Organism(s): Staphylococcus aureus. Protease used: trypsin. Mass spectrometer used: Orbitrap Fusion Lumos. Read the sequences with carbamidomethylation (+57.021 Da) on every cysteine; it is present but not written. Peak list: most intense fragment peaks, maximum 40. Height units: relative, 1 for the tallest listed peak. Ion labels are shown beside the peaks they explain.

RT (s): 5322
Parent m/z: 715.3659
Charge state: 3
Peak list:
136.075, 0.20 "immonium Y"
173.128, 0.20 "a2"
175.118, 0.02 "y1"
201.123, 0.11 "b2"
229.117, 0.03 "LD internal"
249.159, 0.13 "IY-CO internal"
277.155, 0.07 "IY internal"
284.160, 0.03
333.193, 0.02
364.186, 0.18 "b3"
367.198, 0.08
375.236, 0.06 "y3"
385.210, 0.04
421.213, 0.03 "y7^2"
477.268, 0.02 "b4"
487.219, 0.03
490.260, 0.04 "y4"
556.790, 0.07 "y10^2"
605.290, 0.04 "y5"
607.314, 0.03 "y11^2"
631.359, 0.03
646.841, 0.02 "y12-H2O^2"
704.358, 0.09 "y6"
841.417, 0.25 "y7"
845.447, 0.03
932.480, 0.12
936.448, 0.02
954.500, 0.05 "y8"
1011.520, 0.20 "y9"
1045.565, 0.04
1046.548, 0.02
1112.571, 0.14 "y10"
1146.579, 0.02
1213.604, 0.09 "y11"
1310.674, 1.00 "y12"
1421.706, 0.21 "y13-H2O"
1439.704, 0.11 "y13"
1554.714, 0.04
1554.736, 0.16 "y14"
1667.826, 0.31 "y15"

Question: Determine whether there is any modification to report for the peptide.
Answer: Negative.

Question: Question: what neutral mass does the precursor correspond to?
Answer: 2143.076 Da. Working: subtract the proton mass 1.00728 from the m/z, then multiply by 3.

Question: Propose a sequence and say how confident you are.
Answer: SIYILDEPTTGLHVDDISR
Confidence: almost certain, 99%
Competing matches: none

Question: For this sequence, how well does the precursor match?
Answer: The error is -1.8 ppm, given a calculated m/z of 715.3672.

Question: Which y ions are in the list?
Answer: y1, y3, y4, y5, y6, y7, y8, y9, y10, y11, y12, y13, y14 and y15.

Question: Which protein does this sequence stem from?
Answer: UvrABC system protein A (uvrA, A0AAJ5CSF7), residues 850 to 868; number of other genes with the same peptide: 4.

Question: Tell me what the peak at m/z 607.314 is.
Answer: You are looking at y11^2 at m/z 607.314, which corresponds to the last 11 residues (TTGLHVDDISR), charge 2+.